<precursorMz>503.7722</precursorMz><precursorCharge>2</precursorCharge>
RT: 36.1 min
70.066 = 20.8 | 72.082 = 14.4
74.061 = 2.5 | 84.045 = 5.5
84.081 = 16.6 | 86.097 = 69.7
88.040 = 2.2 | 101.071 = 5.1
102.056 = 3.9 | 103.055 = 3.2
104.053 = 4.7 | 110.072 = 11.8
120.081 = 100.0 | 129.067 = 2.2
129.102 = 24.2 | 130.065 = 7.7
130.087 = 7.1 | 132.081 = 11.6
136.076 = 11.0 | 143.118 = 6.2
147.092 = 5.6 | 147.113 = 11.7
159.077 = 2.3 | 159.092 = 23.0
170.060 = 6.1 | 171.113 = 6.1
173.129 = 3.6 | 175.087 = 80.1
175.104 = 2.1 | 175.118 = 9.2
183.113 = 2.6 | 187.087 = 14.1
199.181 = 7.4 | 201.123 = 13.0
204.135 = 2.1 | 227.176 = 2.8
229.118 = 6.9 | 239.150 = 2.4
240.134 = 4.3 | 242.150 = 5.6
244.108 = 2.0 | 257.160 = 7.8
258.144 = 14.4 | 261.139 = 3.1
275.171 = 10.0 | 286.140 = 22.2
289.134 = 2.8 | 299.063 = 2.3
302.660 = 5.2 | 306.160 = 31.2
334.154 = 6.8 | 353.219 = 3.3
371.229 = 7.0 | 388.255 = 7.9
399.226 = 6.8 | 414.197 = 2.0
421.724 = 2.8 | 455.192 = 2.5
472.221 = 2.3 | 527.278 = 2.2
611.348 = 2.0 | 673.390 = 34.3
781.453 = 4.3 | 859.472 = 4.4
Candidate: FWGLDLQK (0.99)
PTMs: none | Elemental formula: C49H71N11O12 | Precursor error: +1.5 ppm | Share of listed intensity explained: 63% | Bond coverage: 5 of 7 | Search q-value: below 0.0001 | Source protein: T-complex protein 1 subunit alpha (EmuJ_000826700, A0A068YEM2) | Protein positions: 489-496 | Species: Echinococcus multilocularis | Residues the ladder does not order: G3-D5
Assigned peaks:
70.066 = 20.8 none | 72.082 = 14.4 none
74.061 = 2.5 none | 84.045 = 5.5 imm. Q-NH3
84.081 = 16.6 imm. K-NH3 | 86.097 = 69.7 imm. L/I
88.040 = 2.2 imm. D | 101.071 = 5.1 imm. Q
102.056 = 3.9 none | 103.055 = 3.2 none
104.053 = 4.7 none | 110.072 = 11.8 none
120.081 = 100.0 imm. F | 129.067 = 2.2 none
129.102 = 24.2 y_1-H2O+ | 130.065 = 7.7 none
130.087 = 7.1 y_1-NH3+ | 132.081 = 11.6 none
136.076 = 11.0 none | 143.118 = 6.2 int GL-CO
147.092 = 5.6 none | 147.113 = 11.7 y_1+
159.077 = 2.3 none | 159.092 = 23.0 imm. W
170.060 = 6.1 none | 171.113 = 6.1 int GL
173.129 = 3.6 none | 175.087 = 80.1 none
175.104 = 2.1 none | 175.118 = 9.2 none
183.113 = 2.6 none | 187.087 = 14.1 none
199.181 = 7.4 none | 201.123 = 13.0 int LD-CO
204.135 = 2.1 none | 227.176 = 2.8 none
229.118 = 6.9 int LD | 239.150 = 2.4 none
240.134 = 4.3 none | 242.150 = 5.6 int LQ
244.108 = 2.0 int WG | 257.160 = 7.8 y_2-H2O+
258.144 = 14.4 y_2-NH3+ | 261.139 = 3.1 none
275.171 = 10.0 y_2+ | 286.140 = 22.2 int GLD
289.134 = 2.8 none | 299.063 = 2.3 none
302.660 = 5.2 none | 306.160 = 31.2 a_2+
334.154 = 6.8 b_2+ | 353.219 = 3.3 none
371.229 = 7.0 y_3-NH3+ | 388.255 = 7.9 y_3+
399.226 = 6.8 int GLDL | 414.197 = 2.0 none
421.724 = 2.8 y_7-NH3++ | 455.192 = 2.5 none
472.221 = 2.3 int WGLD | 527.278 = 2.2 none
611.348 = 2.0 none | 673.390 = 34.3 y_6+
781.453 = 4.3 none | 859.472 = 4.4 y_7+

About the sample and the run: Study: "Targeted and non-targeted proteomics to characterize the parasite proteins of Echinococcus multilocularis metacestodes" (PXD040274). This one is from Echinococcus multilocularis. The sample: material: metacestode vesicle tissue; method: nanoLC C18, Q Exactive, data-dependent label-free. Digested with trypsin. Precursor fragmentation: HCD.